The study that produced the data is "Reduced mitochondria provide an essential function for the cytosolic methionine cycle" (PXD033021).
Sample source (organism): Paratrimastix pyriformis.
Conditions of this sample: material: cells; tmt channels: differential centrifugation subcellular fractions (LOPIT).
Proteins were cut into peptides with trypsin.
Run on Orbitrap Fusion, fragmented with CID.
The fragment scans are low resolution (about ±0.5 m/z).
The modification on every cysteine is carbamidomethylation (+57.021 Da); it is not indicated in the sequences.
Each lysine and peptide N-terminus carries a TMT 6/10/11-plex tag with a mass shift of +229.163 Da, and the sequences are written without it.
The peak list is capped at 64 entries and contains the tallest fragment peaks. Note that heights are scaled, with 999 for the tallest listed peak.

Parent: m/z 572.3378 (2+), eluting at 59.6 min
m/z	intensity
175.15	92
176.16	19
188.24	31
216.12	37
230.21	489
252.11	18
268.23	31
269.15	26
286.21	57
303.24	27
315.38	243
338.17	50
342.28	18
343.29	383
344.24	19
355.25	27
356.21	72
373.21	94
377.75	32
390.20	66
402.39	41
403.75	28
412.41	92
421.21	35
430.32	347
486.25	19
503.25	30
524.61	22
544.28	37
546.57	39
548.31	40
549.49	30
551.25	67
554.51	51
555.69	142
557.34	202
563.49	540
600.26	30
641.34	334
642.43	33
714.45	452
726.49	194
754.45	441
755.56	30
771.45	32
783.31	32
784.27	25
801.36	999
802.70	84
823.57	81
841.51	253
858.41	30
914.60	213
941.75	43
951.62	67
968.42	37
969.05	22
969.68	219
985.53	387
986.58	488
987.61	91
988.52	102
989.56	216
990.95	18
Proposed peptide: ISPNISQR
P(correct): 99%
Chemical formula: C46[13C]4H87N14[15N]O15; Calculated mass: 1142.6611 Da; Explained intensity: 60%; Neutral mass: 1142.661 Da; Order taken from the database: P3-N4
Fragment matches: 801.36 y7 | 563.49 p-H2O^2 | 714.45 y6 | 754.45 b5 | 343.29 b1 | 430.32 b2 | 641.34 b4 | 841.51 b6 | 315.38 a1 | 969.68 b7 | 726.49 a5 | 373.21 y3-NH3 | 175.15 y1 | 412.41 b2-H2O | 823.57 b6-H2O | 951.62 b7-H2O | 390.20 y3 | 286.21 y2-NH3 | 402.39 a2 | 642.43 b4 iso1 | 755.56 b5 iso1 | 600.26 y5-NH3 | 503.25 y4 | 303.24 y2 | 486.25 y4-NH3